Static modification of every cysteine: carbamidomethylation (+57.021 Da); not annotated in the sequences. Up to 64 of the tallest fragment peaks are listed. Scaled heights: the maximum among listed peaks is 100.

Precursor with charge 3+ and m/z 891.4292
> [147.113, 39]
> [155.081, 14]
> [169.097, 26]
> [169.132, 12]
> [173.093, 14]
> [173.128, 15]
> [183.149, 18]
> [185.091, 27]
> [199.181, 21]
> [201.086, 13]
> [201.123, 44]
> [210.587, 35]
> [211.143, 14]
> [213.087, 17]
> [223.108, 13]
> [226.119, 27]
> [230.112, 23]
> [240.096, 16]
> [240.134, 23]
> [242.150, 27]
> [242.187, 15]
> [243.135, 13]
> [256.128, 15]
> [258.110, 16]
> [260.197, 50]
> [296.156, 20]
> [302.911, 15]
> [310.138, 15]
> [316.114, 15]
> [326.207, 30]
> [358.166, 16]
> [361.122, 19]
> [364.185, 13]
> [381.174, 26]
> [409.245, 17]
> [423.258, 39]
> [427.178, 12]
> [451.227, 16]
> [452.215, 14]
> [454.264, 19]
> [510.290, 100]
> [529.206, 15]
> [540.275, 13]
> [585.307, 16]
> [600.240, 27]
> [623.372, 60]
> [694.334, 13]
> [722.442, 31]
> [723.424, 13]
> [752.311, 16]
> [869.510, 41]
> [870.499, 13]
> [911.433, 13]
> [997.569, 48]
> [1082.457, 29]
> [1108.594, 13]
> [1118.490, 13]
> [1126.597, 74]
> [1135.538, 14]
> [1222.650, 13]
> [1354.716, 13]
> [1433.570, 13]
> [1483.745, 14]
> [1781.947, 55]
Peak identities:
147.113 → y1 +K
260.197 → y2 +L
423.258 → y3 +Y
510.290 → y4 +S
623.372 → y5 +L
722.442 → y6 +V
869.510 → y7 +F
997.569 → y8 +Q
1126.597 → y9 +E
1354.716 → y11 +DI
1483.745 → y12 +E
230.112 → b2 +QT
1433.570 → b14
242.187 → y2-H2O
1108.594 → y9-H2O
1222.650 → y10-NH3
213.087 → b2-NH3
310.138 → b3-NH3
381.174 → b4-NH3
451.227 → b5-H2O
452.215 → b5-NH3
155.081 → int TA-H2O
169.097 → int PA
173.093 → int TA
173.128 → int LS-CO
201.086 → int EA
201.123 → int LS
240.096 → int EQ-H2O
240.134 → int PAA
243.135 → int IE
258.110 → int EQ
316.114 → int AED
364.185 → int LSY
529.206 → int PAACE
600.240 → int PAACEA
Potential peptides:
1) QTPAACEASTTAEDIEQFVLSYLK | 0.99
Modified residues: only the fixed ones; Elemental formula: C116H182N28O42S; Monoisotopic mass: 2671.2687 Da; Precursor mass error: -1.1 ppm; Intensity explained: 62%; Backbone bonds with an ion: 13 of 23; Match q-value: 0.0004; From protein: TELO2-interacting protein 1 homolog (Tti1, A0A8C2M9W0); Residues: 790-813

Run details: Species of origin: Cricetulus griseus. Conditions of this sample: strain: CHO cells; material: cells; extract: membrane fraction. The proteins underwent trypsin digestion. The measurements were made on Q Exactive HF. The software merged each recognised isotope cluster into one peak at charge 1.